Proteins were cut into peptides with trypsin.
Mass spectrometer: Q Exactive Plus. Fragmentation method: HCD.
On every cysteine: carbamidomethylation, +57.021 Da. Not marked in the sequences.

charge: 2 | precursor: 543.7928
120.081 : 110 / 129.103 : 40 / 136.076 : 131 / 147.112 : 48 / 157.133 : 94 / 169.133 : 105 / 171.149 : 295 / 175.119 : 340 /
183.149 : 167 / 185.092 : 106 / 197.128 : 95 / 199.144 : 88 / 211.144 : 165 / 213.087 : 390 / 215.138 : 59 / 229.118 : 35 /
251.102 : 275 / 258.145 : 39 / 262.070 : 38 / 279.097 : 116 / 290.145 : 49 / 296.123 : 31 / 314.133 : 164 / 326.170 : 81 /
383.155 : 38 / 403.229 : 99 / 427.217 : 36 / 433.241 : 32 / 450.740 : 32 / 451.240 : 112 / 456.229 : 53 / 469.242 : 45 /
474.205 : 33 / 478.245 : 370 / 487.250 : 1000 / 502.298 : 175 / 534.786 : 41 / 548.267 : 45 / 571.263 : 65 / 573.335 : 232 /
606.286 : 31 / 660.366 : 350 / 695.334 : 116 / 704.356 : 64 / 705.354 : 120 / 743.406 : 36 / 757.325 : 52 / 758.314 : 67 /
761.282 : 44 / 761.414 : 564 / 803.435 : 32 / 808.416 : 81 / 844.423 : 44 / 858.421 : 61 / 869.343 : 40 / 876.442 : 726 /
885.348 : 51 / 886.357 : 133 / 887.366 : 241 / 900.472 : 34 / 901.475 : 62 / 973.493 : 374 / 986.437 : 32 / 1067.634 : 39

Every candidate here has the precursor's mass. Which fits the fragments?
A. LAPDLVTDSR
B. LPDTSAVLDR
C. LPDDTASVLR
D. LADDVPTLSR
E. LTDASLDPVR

LPDTSAVLDR (B).

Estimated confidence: 99%
Peak identities: y1 175.119 | a2 183.149 | internal-PD-28 185.092 | b2 211.144 | internal-PD 213.087 | internal-LD 229.118 | internal-SAV 258.145 | y2 290.145 | internal-PDT-18 296.123 | internal-PDT 314.133 | b3 326.170 | y3 403.229 | b4 427.217 | y9-18(2+) 478.245 | y9(2+) 487.250 | y4 502.298 | precursor-18(2+) 534.786 | y5 573.335 | y6 660.366 | y7-18 743.406 | y7 761.414 | y8 876.442 | y9 973.493